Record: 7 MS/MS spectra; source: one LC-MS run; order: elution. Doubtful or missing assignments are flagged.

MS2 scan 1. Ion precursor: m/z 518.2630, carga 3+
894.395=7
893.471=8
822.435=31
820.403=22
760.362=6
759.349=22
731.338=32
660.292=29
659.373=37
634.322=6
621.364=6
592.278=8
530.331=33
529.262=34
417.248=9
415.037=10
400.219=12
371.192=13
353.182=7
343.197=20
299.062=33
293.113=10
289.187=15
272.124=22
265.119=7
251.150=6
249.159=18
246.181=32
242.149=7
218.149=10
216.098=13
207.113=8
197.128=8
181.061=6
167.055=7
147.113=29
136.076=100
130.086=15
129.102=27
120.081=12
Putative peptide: KAEAEMAYELQAAK
Probability correct: 99%
Other possibilities: none
Peak assignments: 129.102 is y(1)-18 | 130.086 is y(1)-17 | 136.076 is imm. Y | 147.113 is y(1) | 218.149 is y(2) | 242.149 is internal-LQ | 265.119 is internal-YE-28 | 272.124 is internal-AEA | 289.187 is y(3) | 293.113 is internal-YE | 353.182 is internal-ELQ-18 | 371.192 is internal-ELQ | 400.219 is b(4) | 417.248 is y(4) | 529.262 is b(5) | 530.331 is y(5) | 659.373 is y(6) | 731.338 is b(7) | 822.435 is y(7) | 893.471 is y(8) | 894.395 is b(8)

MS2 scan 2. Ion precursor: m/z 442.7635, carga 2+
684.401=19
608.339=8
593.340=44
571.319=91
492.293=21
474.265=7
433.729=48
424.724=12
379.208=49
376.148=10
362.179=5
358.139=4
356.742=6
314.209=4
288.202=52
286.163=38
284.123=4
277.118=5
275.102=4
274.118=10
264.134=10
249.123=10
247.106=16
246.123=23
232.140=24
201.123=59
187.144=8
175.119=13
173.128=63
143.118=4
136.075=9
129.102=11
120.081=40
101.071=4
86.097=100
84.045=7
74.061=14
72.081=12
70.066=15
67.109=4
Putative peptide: SIIPADLR
Probability correct: 98%
Other possibilities: none
Peak assignments: 70.066 is imm. P | 86.097 is imm. L/I | 173.128 is a(2) | 175.119 is y(1) | 201.123 is b(2) | 284.123 is internal-PAD | 286.163 is y(5)^2 | 288.202 is y(2) | 314.209 is b(3) | 474.265 is y(4) | 571.319 is y(5) | 684.401 is y(6)

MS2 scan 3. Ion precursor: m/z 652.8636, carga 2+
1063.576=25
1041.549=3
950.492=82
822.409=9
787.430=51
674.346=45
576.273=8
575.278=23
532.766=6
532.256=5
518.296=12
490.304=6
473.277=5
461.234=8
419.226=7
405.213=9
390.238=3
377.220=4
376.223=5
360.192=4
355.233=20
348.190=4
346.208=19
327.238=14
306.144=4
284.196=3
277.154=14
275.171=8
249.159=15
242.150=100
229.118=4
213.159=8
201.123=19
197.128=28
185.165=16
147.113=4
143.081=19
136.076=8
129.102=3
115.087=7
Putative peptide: AAVIYIVNDAGAK
Probability correct: 99%
Other possibilities: none
Peak assignments: 115.087 is a(2) | 129.102 is y(1)-18 | 136.076 is imm. Y | 143.081 is b(2) | 147.113 is y(1) | 185.165 is internal-VI-28 | 201.123 is y(2)-17 | 213.159 is internal-VI | 242.150 is b(3) | 249.159 is internal-IY-28 | 275.171 is y(3) | 277.154 is internal-IY | 284.196 is internal-AVI | 327.238 is a(4) | 346.208 is y(4) | 355.233 is b(4) | 376.223 is internal-VIY | 390.238 is internal-IYI | 461.234 is y(5) | 490.304 is a(5) | 518.296 is b(5) | 575.278 is y(6) | 674.346 is y(7) | 787.430 is y(8) | 950.492 is y(9) | 1063.576 is y(10)

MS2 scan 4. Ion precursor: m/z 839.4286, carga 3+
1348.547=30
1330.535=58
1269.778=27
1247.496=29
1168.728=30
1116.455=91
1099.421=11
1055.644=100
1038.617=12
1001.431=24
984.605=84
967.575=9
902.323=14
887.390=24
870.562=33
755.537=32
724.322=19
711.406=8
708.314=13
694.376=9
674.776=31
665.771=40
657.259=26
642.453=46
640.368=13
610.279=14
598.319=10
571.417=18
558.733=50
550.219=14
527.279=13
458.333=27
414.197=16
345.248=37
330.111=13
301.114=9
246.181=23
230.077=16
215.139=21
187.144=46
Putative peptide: unassigned

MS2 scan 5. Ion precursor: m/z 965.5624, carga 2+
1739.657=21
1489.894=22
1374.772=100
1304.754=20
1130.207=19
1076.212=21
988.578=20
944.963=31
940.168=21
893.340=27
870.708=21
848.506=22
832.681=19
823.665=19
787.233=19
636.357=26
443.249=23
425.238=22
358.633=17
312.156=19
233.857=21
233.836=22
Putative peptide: ELSLIAQDVIIVTSSLTK
Probability correct: 60%
Other possibilities: something else [40%]
Peak assignments: 312.156 is b(3)-18 | 425.238 is b(4)-18 | 443.249 is b(4) | 636.357 is y(6) | 848.506 is y(8) | 1374.772 is y(13)

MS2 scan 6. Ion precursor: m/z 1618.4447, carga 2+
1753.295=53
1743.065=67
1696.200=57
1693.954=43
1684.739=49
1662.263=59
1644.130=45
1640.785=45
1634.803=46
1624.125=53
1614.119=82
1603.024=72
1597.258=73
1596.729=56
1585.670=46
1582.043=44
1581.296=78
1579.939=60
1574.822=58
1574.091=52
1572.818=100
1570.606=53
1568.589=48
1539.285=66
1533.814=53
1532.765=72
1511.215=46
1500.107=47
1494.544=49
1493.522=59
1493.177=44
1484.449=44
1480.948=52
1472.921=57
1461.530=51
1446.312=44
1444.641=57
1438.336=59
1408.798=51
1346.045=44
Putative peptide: no confident match

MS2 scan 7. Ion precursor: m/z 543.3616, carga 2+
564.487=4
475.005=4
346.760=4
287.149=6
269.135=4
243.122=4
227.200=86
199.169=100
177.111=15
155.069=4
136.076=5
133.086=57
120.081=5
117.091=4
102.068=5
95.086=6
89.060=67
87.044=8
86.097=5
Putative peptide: unknown

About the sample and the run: Taxonomy: Nezara viridula. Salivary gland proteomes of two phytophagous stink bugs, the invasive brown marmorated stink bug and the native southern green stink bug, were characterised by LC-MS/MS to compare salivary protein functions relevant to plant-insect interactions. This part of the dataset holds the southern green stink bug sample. Sample conditions: material: salivary glands; sex and stage: mature female; extract: soluble protein extract, trypsin digest. Cleaved with trypsin. Measurements were performed with Q Exactive Plus as the instrument.